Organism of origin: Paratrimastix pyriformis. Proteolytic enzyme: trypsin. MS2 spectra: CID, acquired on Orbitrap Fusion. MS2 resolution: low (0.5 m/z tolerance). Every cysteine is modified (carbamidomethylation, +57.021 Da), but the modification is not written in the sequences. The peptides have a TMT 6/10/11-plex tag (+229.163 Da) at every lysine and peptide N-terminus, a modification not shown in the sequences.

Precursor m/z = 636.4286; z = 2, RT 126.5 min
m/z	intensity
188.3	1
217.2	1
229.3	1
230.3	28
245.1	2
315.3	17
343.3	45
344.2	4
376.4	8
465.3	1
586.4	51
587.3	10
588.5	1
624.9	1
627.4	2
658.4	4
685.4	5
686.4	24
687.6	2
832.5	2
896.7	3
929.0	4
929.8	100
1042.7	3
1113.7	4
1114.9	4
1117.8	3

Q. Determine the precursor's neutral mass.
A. Evaluating 2 × (m/z − 1.00728) gives 1270.843 Da.

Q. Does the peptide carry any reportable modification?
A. No, none.

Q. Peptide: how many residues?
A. It contains 7 residues.

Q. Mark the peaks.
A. 376.4 y1, 586.4 y3, 685.4 y4, 929.8 y6, 343.3 b1, 686.4 b4, 896.7 b6, 315.3 a1, 658.4 a4

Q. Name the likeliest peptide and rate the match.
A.
#1 LPFVPIK | very high

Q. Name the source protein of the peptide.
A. Calcium load-activated calcium channel (PAPYR_5230, A0ABQ8UKJ5), residues 114 to 120.